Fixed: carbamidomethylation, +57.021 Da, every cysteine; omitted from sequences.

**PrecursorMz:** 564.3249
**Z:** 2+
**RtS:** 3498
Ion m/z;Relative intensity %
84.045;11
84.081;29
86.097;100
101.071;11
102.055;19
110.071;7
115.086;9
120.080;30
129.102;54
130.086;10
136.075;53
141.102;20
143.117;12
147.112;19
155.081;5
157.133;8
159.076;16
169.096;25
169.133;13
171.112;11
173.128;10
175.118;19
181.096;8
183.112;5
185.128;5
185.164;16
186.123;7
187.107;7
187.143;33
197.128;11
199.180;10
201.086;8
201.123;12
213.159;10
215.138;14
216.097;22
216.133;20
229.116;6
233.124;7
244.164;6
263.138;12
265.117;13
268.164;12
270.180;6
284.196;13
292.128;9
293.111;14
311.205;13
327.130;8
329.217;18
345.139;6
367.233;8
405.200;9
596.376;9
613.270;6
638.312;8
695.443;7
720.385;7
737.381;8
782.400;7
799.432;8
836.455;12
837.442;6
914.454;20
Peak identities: immonium L/I 86.097 | immonium K-NH3 84.081 | y2-NH3 216.097 | b2 216.133 | immonium E 102.055 | b3 329.217 | y1-NH3 159.076 | b3-H2O 311.205 | internal IVA 284.196 | internal LPG 268.164 | immonium E-H2O 84.045 | b6 596.376 | internal PGIV 367.233 | y8 799.432 | y8-NH3 782.400 | y2 233.124 | b7 695.443 | internal GIV 270.180 | y3-NH3 345.139
Peptide matches:
#1 SKLPGIVAEGR[+0.9840]	0.90
Modifications: citrullination on R11
Explained intensity: 35%
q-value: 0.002
Precursor neutral mass: 1126.635 Da
Residues whose order the peaks leave open: S1-K2, P4-I6, A8-E9, G10-R11

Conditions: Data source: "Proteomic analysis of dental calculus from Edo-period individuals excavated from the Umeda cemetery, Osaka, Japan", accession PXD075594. The sample was taken from Homo sapiens. The sample: material: dental calculus (archaeological). Digestion of the proteins employed trypsin. Measured on Q Exactive Plus (HCD).